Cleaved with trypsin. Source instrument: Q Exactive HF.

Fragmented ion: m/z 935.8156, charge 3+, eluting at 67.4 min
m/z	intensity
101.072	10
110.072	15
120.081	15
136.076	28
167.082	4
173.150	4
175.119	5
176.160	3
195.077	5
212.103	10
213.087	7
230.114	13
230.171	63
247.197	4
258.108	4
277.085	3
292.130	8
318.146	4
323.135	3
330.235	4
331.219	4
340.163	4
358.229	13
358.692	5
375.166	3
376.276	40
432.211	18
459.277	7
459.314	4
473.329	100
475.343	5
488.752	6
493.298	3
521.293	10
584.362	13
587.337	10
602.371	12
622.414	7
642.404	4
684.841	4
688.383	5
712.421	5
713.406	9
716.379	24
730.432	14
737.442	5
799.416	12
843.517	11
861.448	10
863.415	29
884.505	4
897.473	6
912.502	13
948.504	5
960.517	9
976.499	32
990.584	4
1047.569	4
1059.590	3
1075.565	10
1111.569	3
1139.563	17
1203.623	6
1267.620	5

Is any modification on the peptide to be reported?
Yes, as follows: a TMT 6/10/11-plex tag on the N-terminus, oxidation on M5 and a TMT 6/10/11-plex tag on K19.

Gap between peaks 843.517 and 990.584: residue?
Measured gap 147.067 versus residue mass 147.068: a match to phenylalanine (F).

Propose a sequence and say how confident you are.
[+229.1629]-TQQEM[+15.9949]LYQTQMSTFIQEPK[+229.1629]
Match confidence: confident

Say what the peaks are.
101.07 Imm-Q, 120.08 Imm-F, 136.08 Imm-Y, 212.10 internal QT-18, 230.11 internal QT, 230.17 cleaved tag, 258.11 internal QE, 277.09 internal EM[+15.9949], 292.13 internal YQ, 331.22 b1, 376.28 y1, 459.28 b2, 473.33 y2, 584.36 y3-18, 587.34 b3, 602.37 y3, 688.38 a4, 712.42 y4-18, 713.41 y4-17, 716.38 b4, 730.43 y4, 799.42 b5-64, 843.52 y5, 863.42 b5, 912.50 b6-64, 948.50 a6, 976.50 b6, 990.58 y6, 1075.57 b7-64, 1111.57 a7, 1139.56 b7, 1203.62 b8-64, 1267.62 b8

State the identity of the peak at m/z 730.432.
Peak m/z 730.432 -> y4: the last 4 residues (QEPK), charge 1+.

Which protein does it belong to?
Titin (Ttn, A2ASS6), residues 1185 to 1203.